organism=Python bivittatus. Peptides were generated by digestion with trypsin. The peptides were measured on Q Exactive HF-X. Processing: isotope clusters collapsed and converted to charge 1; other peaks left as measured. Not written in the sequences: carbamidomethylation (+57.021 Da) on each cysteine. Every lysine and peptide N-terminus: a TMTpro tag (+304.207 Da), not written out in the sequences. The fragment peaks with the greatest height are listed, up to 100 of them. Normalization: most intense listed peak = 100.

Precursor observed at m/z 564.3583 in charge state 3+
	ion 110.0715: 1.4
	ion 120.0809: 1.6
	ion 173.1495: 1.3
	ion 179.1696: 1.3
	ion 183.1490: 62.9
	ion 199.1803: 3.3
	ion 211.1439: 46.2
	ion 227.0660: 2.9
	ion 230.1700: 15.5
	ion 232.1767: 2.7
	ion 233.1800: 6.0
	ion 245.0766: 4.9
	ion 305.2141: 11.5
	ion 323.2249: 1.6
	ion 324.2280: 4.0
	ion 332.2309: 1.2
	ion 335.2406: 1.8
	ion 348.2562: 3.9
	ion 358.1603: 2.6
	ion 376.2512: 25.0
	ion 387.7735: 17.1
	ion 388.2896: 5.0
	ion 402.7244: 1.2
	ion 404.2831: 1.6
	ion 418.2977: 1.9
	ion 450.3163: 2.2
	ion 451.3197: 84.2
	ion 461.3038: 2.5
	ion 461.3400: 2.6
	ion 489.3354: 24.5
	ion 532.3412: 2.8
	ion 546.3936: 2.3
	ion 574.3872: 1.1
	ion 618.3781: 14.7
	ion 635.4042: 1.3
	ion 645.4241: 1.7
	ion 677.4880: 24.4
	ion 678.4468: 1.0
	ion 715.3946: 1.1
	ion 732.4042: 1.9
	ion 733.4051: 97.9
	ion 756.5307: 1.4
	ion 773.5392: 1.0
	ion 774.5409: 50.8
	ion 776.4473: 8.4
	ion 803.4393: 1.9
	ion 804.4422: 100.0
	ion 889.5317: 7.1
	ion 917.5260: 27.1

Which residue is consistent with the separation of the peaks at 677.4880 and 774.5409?
Gap 97.0529: proline (P), residue mass 97.0528.

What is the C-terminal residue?
It is lysine (K).

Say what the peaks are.
451.3197 (y1 +K), 677.4880 (y3 +LI), 774.5409 (y4 +P), 387.7735 (y4(2+)), 376.2512 (b1 +A), 489.3354 (b2 +I), 618.3781 (b3 +E), 733.4051 (b4 +D), 804.4422 (b5 +A), 917.5260 (b6 +I), 546.3936 (y2-18), 756.5307 (y4-18), 715.3946 (b4-18), 348.2562 (a1), 461.3400 (a2), 776.4473 (a5), 889.5317 (a6), 183.1490 (int(IP-28)), 211.1439 (int(IP)), 227.0660 (int(ED-18)), 245.0766 (int(ED)), 324.2280 (int(IPL)), 358.1603 (int(IED)), 305.2141 (whole tag)

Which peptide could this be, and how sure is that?
AIEDAIPLIK, confident, 99%

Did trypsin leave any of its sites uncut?
No missed sites.